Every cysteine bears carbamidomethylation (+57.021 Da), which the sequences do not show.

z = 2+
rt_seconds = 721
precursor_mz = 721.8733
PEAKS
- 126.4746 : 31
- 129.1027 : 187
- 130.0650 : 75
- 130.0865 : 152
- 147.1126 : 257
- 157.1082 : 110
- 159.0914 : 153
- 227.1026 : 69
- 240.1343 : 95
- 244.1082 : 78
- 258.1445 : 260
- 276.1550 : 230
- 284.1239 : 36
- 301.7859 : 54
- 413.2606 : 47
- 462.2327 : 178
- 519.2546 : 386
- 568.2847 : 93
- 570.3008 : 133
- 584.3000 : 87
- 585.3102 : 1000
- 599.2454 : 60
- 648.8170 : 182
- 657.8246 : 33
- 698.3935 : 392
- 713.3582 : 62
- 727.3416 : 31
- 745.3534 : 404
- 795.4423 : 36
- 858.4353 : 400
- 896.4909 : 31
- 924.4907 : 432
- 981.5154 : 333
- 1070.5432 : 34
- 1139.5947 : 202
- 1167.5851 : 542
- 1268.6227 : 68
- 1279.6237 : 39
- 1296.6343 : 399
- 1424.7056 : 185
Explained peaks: y1 147.1126; y2 276.1550; y3 462.2327; y4 519.2546; y6 745.3534; y7 858.4353; b3 413.2606; b5 585.3102; b6 698.3935; b7 795.4423; b8 924.4907; b9 981.5154; b10 1167.5851; b10(2+) 584.3000; b11 1296.6343; b11(2+) 648.8170; y1-H2O 129.1027; y1-NH3 130.0865; y2-H2O 258.1445; y6-H2O 727.3416; y11-H2O 1268.6227; b5-NH3 568.2847; a8 896.4909; a10 1139.5947; parent-NH3(2+) 713.3582; int PE 227.1026; int GW 244.1082; int PEG 284.1239; int PEGWE 599.2454; W immonium 159.0914
Assignment: RQKGDLPEGWEK
Confidence: 0.99
Mods: none
Molecular formula: C63H99N19O20
Bonds covered: 8 of 11
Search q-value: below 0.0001
Precursor neutral mass: 1441.732 Da
Stretches of unproven order: R1-K3, G4-D5

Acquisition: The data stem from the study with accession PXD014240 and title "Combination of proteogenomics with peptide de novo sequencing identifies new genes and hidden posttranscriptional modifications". Taxonomy: Sordaria macrospora. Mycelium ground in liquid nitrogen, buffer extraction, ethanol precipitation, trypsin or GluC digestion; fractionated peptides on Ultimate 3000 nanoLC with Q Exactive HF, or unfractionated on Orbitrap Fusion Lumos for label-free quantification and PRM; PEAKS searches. Sample details: strain: R19027 (wild type); genotype: wild type; genome: PRJNA391581; material: mycelium; time: 7 days; medium: BMM liquid medium; method: trypsin digestion, pH 8. Proteins were proteolysed with trypsin.